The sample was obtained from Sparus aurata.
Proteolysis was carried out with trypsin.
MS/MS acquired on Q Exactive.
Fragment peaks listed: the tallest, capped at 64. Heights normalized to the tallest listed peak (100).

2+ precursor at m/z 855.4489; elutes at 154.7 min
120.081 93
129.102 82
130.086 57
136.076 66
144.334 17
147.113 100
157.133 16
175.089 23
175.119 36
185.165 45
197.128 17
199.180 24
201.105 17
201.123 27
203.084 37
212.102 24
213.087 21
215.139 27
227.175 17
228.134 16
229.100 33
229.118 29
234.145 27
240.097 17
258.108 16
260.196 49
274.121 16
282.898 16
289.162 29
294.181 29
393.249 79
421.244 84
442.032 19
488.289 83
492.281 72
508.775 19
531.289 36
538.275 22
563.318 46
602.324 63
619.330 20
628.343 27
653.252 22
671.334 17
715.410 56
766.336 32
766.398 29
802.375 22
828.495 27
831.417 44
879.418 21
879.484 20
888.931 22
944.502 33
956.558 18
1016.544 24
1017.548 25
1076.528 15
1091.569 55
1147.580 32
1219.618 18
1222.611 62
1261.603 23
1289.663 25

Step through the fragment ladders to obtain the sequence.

The precursor is at m/z 855.4489, its charge is 2+, and its neutral mass is 1708.883 Da.

Series: y; read from: C-terminus; start: water plus a proton (19.018):
y1 147.113: +128.095 = K
y2 260.196: +113.083 = L/I
y4 488.289: +228.093 = tentatively D + L/I, or E + V, or M + P, or N + N, order unknown
y5 619.330: +131.041 = M
y6 766.398: +147.068 = F
y7 879.484: +113.086 = L/I
y8 1016.544: +137.060 = H
y9 1147.580: +131.036 = M
y11 1289.663: +142.083 = tentatively A + A
Taking the last y ion from MH+ leaves 420.23 = an unread stretch

For the b series, read from the N-terminus and start from a proton (1.007):
b(n) 421.244: +420.237 = an unread stretch
b(n) 492.281: +71.037 = A
b(n) 563.318: +71.037 = A
b(n) 831.417: +268.099 = tentatively H + M, order unknown
b(n) 944.502: +113.085 = L/I
b(n) 1091.569: +147.067 = F
b(n) 1222.611: +131.042 = M

These singly charged ions give only part of the sequence: (420.237 Da)AAMHLFM(228.093 Da)LK. L = Leu or Ile.

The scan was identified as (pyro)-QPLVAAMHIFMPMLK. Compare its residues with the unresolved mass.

420.237 = (pyro)-QPLV (calculated 420.237)
228.093 = PM (calculated 228.093)
Peptide mass: 1708.887 Da (calculated).

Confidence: 99%
Marked peaks: 147.11 [y_1+], 120.08 [Imm-F], 421.24 [b_4+], 488.29 [y_4+], 129.10 [y_1-H2O+], 393.25 [a_4+], 492.28 [b_5+], 1222.61 [b_11+], 130.09 [y_1-NH3+], 1091.57 [b_10+], 260.20 [y_2+], 563.32 [b_6+], 831.42 [b_8+], 203.08 [internal AM], 944.50 [b_9+], 229.10 [internal MP], 1147.58 [y_9+], 766.40 [y_6+], 294.18 [a_3+], 1289.66 [y_11+], 1017.55 [y_8+ isotope], 1016.54 [y_8+], 175.09 [internal AM-CO], 619.33 [y_5+], 879.48 [y_7+], 508.78 [y_8++], 201.11 [internal MP-CO], 274.12 [internal AAM]